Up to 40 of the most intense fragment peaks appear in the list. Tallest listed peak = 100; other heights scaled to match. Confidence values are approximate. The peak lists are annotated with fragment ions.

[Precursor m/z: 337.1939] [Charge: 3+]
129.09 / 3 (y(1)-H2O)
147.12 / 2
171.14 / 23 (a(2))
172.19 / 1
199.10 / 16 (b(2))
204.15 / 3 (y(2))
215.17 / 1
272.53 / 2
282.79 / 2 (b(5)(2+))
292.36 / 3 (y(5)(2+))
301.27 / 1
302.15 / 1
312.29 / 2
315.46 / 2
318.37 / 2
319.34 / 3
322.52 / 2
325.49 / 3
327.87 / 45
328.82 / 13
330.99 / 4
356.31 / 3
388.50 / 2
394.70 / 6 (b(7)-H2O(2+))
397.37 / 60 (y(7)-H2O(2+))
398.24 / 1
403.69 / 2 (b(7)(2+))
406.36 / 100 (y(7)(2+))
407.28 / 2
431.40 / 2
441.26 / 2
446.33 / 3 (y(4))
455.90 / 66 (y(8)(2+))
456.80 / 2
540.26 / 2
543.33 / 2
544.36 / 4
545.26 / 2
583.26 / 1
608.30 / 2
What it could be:
1. VVEVHIEGK (prob. 0.99)
Elemental formula: C45H76N12O14 | Precursor mass error: -0.5 ppm | Bonds covered: 5 of 8 | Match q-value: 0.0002 | Measured neutral mass: 1008.560 Da

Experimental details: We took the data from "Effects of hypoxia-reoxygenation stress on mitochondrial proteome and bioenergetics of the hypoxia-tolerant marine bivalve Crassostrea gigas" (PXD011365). The analysed material came from Magallana gigas. Experimental condition: material: gill mitochondria; extract: phosphoprotein-enriched mitochondrial proteins. Digestion: trypsin. Fragments were measured at unit resolution, so match them within 0.5 m/z.